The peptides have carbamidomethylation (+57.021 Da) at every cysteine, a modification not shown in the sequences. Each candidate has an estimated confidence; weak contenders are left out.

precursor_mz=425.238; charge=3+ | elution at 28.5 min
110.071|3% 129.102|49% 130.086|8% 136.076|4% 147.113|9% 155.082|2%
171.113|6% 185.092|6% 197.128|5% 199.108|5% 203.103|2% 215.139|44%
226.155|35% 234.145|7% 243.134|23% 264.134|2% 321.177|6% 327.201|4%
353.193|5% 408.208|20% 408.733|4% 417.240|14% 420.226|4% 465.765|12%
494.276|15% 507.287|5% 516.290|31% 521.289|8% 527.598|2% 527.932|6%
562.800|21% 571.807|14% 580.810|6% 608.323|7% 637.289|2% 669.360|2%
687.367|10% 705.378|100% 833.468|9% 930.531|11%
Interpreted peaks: {"147.113": "y1", "234.145": "y2", "321.177": "y3", "408.208": "y4", "521.289": "y5", "608.323": "y6", "705.378": "y7", "353.193": "y7^2", "833.468": "y8", "417.240": "y8^2", "930.531": "y9", "465.765": "y9^2", "516.290": "y10^2", "580.810": "y11^2", "243.134": "b2", "129.102": "y1-H2O", "130.086": "y1-NH3", "687.367": "y7-H2O", "408.733": "y8-NH3^2", "507.287": "y10-H2O^2", "571.807": "y11-H2O^2", "215.139": "a2", "171.113": "internal TP-CO", "185.092": "internal PS", "199.108": "internal TP", "226.155": "internal PK", "327.201": "internal TPK"}
Best match: LETPKPSISSSK
Assignment confidence: 0.99
Modifications: none
Molecular formula: C55H96N14O20
Calculated monoisotopic mass: 1272.6925 Da
Intensity explained: 87%
Source protein: Pregnancy-specific beta-1-glycoprotein 8 (PSG8, Q9UQ74)
Residues: 144-155

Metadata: Source organism: Homo sapiens. Fragmentation was carried out by HCD.